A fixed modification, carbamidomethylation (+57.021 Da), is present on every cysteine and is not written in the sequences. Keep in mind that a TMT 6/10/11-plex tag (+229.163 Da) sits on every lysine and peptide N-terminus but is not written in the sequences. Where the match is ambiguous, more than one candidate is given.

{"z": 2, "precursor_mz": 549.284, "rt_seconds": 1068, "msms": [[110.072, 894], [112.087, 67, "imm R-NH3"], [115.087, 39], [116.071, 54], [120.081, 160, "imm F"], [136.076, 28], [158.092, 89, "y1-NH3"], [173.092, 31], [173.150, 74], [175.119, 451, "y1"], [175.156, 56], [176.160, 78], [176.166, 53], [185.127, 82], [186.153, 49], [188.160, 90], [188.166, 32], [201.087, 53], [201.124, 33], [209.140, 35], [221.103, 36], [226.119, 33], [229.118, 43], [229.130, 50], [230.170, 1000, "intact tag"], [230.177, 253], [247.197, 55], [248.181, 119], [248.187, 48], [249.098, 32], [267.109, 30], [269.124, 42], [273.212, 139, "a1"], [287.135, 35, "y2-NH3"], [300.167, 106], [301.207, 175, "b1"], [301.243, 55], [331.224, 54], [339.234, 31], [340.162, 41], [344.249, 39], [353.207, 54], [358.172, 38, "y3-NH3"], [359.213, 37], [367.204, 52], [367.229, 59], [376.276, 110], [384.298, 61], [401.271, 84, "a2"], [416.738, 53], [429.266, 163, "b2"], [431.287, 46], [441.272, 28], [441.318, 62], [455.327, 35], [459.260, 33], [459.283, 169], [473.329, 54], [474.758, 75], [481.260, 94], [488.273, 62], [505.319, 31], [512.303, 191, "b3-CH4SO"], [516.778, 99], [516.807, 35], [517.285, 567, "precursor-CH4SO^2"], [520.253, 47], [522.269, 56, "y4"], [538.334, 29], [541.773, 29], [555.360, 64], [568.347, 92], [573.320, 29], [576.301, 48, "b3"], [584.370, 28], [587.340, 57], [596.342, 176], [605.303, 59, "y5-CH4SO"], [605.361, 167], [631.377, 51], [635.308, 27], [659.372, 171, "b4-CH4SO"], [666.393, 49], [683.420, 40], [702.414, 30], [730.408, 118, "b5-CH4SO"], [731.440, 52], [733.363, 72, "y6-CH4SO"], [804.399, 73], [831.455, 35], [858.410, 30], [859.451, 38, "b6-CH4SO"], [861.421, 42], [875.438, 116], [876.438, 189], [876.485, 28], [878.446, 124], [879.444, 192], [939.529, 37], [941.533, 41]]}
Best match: AQM(+15.99)FAER 90%
Modified residues: oxidation on M3; Molecular formula: C44[13C]4H77N12[15N]O14S; Matched intensity: 39%; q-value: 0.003; Protein match: Probable ATP-dependent RNA helicase DDX27 (DDX27, Q96GQ7); Location: 676-682; Organism: Homo sapiens; Observed mass: 1096.553 Da

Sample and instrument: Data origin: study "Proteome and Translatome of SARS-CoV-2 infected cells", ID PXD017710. Organism: Homo sapiens. Conditions of this sample: run type: fraction series; material: cells; fraction: 4. Protein cleavage by trypsin. MS instrument: Q Exactive HF | fragmentation: HCD.